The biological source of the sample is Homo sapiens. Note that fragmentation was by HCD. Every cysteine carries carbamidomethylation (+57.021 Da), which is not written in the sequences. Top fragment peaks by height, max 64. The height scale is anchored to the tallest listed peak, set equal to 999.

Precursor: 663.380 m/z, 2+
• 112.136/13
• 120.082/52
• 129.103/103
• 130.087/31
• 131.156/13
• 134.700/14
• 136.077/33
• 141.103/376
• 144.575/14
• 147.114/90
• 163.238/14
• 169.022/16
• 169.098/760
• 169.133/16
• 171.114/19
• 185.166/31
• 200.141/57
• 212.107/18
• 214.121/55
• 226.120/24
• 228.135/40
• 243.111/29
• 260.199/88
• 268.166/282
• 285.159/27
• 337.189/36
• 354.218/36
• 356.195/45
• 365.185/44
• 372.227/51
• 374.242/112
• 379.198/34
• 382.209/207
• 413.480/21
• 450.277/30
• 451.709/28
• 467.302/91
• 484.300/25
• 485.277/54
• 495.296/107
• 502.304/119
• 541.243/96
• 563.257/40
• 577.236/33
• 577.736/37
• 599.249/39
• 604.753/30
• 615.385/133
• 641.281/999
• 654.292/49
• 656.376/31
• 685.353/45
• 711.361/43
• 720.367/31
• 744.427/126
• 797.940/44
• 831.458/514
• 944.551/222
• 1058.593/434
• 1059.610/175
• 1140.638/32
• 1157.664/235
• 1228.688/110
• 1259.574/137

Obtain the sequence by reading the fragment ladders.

The 2+ precursor at m/z 663.380 corresponds to a neutral mass of 1324.745 Da.

y series, C-terminal end first, starting from the mass of water plus a proton (19.018):
y1 147.114: +128.096 = K
y2 260.199: +113.085 = L/I
y3 374.242: +114.043 = N
y4 502.304: +128.062 = Q
y5 615.385: +113.081 = L/I
y6 744.427: +129.042 = E
y7 831.458: +87.031 = S
y8 944.551: +113.093 = L/I
y9 1058.593: +114.042 = N
y10 1157.664: +99.071 = V
y11 1228.688: +71.024 = A
Final y -> MH+: 97.06 = P

The b-ion series, read from the N-terminus, with a start of 1.007 (one proton):
b2 169.098: +168.091 = tentatively A + P, order unknown
b3 268.166: +99.068 = V
b4 382.209: +114.043 = N
b5 495.296: +113.087 = L/I
b7 711.361: +216.065 = tentatively D + T, or E + S, order unknown

The match is the peptide PAVNLSEIQNIK. Its calculated mass is 1324.735 Da. Telling L from I takes more than these masses.

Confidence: firm
Assignments: 129.10 [y1-H2O] | 130.09 [y1-NH3] | 141.10 [a2] | 147.11 [y1] | 169.10 [b2] | 171.11 [internal-AV] | 200.14 [internal-NL-CO] | 214.12 [internal-VN] | 228.14 [internal-NL] | 243.11 [internal-QN] | 260.20 [y2] | 268.17 [b3] | 285.16 [internal-AVN] | 354.22 [a4] | 356.20 [internal-IQN] | 365.19 [b4-NH3] | 374.24 [y3] | 382.21 [b4] | 467.30 [a5] | 485.28 [y4-NH3] | 495.30 [b5] | 502.30 [y4] | 615.39 [y5] | 711.36 [b7] | 744.43 [y6] | 831.46 [y7] | 944.55 [y8] | 1058.59 [y9] | 1140.64 [y10-NH3] | 1157.66 [y10] | 1228.69 [y11]